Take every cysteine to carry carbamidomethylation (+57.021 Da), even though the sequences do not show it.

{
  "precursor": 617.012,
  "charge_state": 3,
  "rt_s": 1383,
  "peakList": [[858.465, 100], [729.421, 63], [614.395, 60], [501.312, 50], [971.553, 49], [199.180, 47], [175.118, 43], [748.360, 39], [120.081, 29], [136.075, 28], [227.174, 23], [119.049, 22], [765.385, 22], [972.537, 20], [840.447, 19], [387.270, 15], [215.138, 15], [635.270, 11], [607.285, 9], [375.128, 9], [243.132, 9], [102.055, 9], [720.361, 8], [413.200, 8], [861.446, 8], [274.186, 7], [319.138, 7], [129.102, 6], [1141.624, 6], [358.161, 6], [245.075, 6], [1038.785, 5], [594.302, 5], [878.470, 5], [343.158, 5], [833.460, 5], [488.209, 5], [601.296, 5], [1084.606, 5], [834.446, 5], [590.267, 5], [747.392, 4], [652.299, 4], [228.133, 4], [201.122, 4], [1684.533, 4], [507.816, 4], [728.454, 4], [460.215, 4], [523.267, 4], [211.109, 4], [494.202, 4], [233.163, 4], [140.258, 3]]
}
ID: ILFGNYGIIEDLNIVR
ID confidence: very strong, 99%
PTMs: none
Chemical formula: C86H137N21O24
Calculated monoisotopic mass: 1848.0145 Da
Bonds covered: 10 of 15
Measured neutral mass: 1848.014 Da
Order taken from the database: F3-G7
Interpreted peaks: 102.055 -> imm. E, 120.081 -> imm. F, 136.075 -> imm. Y, 175.118 -> y(1), 199.180 -> a(2), 215.138 -> internal IE-CO, 227.174 -> b(2), 228.133 -> internal LN, 243.132 -> internal IE, 245.075 -> internal ED, 274.186 -> y(2), 319.138 -> internal FGN, 343.158 -> internal DLN, 358.161 -> internal IED, 387.270 -> y(3), 501.312 -> y(4), 614.395 -> y(5), 729.421 -> y(6), 748.360 -> b(7)-NH3, 765.385 -> b(7), 840.447 -> y(7)-H2O, 858.465 -> y(7), 861.446 -> b(8)-NH3, 878.470 -> b(8), 971.553 -> y(8)

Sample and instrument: The study covers Dictyostelium discoideum and Salmonella enterica subsp. enterica serovar Typhimurium str. 14028S. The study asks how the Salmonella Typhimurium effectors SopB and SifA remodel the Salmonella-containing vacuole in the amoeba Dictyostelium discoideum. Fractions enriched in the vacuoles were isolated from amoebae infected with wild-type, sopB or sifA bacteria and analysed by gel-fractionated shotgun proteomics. Recorded for this sample: fraction: gel slice 6. The peptides come from proteins digested with trypsin. Instrument and fragmentation method: Q Exactive, HCD.